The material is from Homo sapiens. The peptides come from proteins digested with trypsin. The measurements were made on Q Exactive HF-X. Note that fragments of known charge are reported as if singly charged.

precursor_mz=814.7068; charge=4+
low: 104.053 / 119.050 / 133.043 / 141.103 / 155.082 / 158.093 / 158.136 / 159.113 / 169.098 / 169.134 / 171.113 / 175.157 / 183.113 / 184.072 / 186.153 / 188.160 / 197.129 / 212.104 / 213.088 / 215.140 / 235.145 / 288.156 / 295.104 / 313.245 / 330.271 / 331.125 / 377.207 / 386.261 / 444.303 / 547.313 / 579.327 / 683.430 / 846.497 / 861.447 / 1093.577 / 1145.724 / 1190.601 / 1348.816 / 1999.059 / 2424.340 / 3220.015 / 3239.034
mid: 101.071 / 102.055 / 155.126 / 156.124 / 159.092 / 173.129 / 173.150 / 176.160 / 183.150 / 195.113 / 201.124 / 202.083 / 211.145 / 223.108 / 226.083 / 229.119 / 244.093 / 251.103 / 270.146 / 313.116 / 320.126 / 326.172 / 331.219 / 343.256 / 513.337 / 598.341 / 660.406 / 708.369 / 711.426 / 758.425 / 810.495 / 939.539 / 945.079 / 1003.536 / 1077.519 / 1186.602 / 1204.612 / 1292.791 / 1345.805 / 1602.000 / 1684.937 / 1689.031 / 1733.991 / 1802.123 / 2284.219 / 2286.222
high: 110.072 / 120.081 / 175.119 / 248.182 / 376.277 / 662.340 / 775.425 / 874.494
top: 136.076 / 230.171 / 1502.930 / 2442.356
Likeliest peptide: [+229.1629]-M[+15.9949]VADLVENSYSISVPIFK[+229.1629]QFHK[+229.1629] - secure, 99%
Chemical formula: C142[13C]12H242N31[15N]3O40S | Error: -0.0 ppm | Share of listed intensity explained: 67% | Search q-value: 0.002 | Protein's organism: Homo sapiens | Residues the ladder does not order: V2-A3, N8-S9, P15-I16, K18-Q19
Peaks accounted for: 1502.930 -> y8; 230.171 -> cleaved tag; 136.076 -> immonium Y; 775.425 -> b5; 120.081 -> immonium F; 662.340 -> b4; 110.072 -> immonium H; 376.277 -> y1; 874.494 -> b6; 1689.031 -> y10; 598.341 -> b4-CH4SO; 183.150 -> int PI-CO; 211.145 -> int PI; 711.426 -> b5-CH4SO; 810.495 -> b6-CH4SO; 201.124 -> int SI; 1292.791 -> y6; 1003.536 -> b7; 513.337 -> y2; 1602.000 -> y9; 102.055 -> immonium E; 1204.612 -> b9; 270.146 -> int SIS-H2O; 101.071 -> immonium Q; 313.116 -> int ENS-H2O; 173.129 -> int SI-CO; 939.539 -> b7-CH4SO; 226.083 -> int EN-H2O; 229.119 -> int DL; 1186.602 -> b9-H2O; 244.093 -> int EN; 202.083 -> int NS; 945.079 -> y12²⁺; 223.108 -> int SY-CO; 660.406 -> y3; 1802.123 -> y11; 251.103 -> int SY; 197.129 -> int VP; 288.156 -> int SIS; 169.134 -> int VP-CO; 104.053 -> immonium M; 1145.724 -> y5; 547.313 -> b3; 184.072 -> int NS-H2O; 183.113 -> int SI-H2O; 377.207 -> b1; 171.113 -> int VA; 846.497 -> a6; 331.125 -> int ENS